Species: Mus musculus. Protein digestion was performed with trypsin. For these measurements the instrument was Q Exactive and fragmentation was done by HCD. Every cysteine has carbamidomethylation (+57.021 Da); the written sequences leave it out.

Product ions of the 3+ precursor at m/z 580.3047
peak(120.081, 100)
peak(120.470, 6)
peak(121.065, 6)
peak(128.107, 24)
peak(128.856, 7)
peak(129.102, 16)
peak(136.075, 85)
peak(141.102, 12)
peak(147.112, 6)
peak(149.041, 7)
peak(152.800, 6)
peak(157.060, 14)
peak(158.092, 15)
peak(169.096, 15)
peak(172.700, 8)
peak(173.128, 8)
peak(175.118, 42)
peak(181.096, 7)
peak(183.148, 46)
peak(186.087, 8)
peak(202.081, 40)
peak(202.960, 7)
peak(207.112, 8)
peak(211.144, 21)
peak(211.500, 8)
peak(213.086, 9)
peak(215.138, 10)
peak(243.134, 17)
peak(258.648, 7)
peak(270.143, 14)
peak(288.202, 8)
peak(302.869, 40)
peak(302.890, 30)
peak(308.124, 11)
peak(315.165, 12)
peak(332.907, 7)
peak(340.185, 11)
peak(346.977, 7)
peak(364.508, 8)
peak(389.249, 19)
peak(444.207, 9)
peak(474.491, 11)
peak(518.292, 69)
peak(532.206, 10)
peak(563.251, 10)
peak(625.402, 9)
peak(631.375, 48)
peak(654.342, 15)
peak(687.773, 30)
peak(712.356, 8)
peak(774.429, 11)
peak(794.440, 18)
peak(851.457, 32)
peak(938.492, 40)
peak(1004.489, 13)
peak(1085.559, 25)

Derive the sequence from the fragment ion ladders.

Charge 3+ and m/z 580.3047 put the neutral mass of the precursor at 1737.892 Da.

y ions in order from the C-terminus, measured from water plus a proton (19.018):
y1 175.118: +156.100 = R
y2 288.202: +113.084 = L/I
y3 389.249: +101.047 = T
y4 518.292: +129.043 = E
y5 631.375: +113.083 = L/I
y6 794.440: +163.065 = Y
y7 851.457: +57.017 = G
y8 938.492: +87.035 = S
y9 1085.559: +147.067 = F
How far from the last y ion to MH+? 653.34 = an unresolved gap

The b ladder begins at 1.007 (a proton) and is read from the N-terminus:
b2 202.081: +201.074 = a gap that could be N + S
b3 315.165: +113.084 = L/I
b4 444.207: +129.042 = E
b6 654.342: +210.135 = a gap that could be L/I + P

Putting the steps together: [gap 201.074]LE[gap 210.135]FSGYLETLR. This is not a full sequence. L = Leu or Ile.

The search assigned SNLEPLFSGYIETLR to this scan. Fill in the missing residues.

201.074 Da is SN, whose residues add up to 201.075.
210.135 Da is PL, whose residues add up to 210.137.
The peptide's calculated mass is 1737.894 Da.

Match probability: 99%
Fragment ions: F immonium (120.081); Y immonium (136.075); y1-NH3 (158.092); y1 (175.118); internal PL-CO (183.148); b2 (202.081); internal PL (211.144); internal TL (215.138); internal LE (243.134); y2 (288.202); internal SGY (308.124); b3 (315.165); internal LEP (340.185); y3 (389.249); b4 (444.207); y4 (518.292); y5 (631.375); b6 (654.342); y6 (794.440); y7 (851.457); y8 (938.492); y9 (1085.559)